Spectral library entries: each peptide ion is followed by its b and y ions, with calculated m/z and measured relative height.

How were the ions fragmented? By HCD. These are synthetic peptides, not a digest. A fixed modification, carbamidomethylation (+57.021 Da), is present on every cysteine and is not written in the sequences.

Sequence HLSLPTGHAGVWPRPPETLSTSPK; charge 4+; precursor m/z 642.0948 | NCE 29
147.113:19 [y1+] 244.166:60 [y2+] 251.150:94 [b2+] 331.198:6 [y3+] 338.182:8 [b3+] 422.227:68 [b8++] 451.266:16 [b4+] 457.746:37 [b9++]
486.257:24 [b10++] 503.941:5 [b14+++] 519.277:6 [y5+] 528.782:6 [y10++] 535.791:23 [b11++] 536.292:15 [b15+++] 620.664:29 [y17+++] 628.830:10 [b12++]
639.671:16 [y18+++] 645.339:10 [b18+++] 655.359:26 [y12++] 677.357:10 [b13++] 683.034:8 [b19+++] 705.704:98 [y20+++] 706.388:100 [b7+] 712.045:5 [b20+++]
743.399:18 [y21+++] 748.399:39 [y13++] 772.410:56 [y22+++] 797.933:16 [y14++] 810.104:34 [y23+++] 826.444:89 [y15++] 843.447:3 [b8+] 861.962:73 [y16++]
862.452:76 [y8+] 930.492:8 [y17++] 959.003:10 [y18++] 959.504:11 [y9+] 1009.526:10 [y19++] 1056.557:8 [y10+] 1058.053:24 [y20++]

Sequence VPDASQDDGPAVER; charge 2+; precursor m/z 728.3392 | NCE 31
175.119:7 [y1+] 197.128:7 [b2+] 304.162:11 [y2+] 312.155:10 [b3+] 383.193:9 [b4+] 403.230:4 [y3+] 470.225:4 [b5+] 537.247:2 [y10++]
571.320:5 [y5+] 598.283:2 [b6+] 628.341:35 [y6+] 678.805:100 [y13++] 713.310:3 [b7+] 743.368:16 [y7+] 828.337:5 [b8+] 858.395:18 [y8+]
885.358:1 [b9+] 986.454:13 [y9+] 1053.448:2 [b11+] 1073.486:23 [y10+] 1144.523:13 [y11+] 1152.517:2 [b12+] 1259.550:19 [y12+] 1356.603:3 [y13+]

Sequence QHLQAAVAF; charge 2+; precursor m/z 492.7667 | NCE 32
166.086:100 [y1+] 237.123:49 [y2+] 266.125:10 [b2+] 289.656:5 [b5++] 325.174:10 [b6++] 374.709:2 [b7++] 379.209:14 [b3+] 507.267:8 [b4+]
578.305:24 [b5+] 649.342:68 [b6+] 748.410:42 [b7+] 819.447:12 [b8+]

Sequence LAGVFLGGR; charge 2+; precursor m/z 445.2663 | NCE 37
175.119:20 [y1+] 185.128:52 [b2+] 232.140:3 [y2+] 242.150:47 [b3+] 289.162:33 [y3+] 341.218:2 [b4+] 402.246:35 [y4+] 488.287:2 [b5+]
549.314:93 [y5+] 648.383:11 [y6+] 705.404:100 [y7+] 776.441:54 [y8+]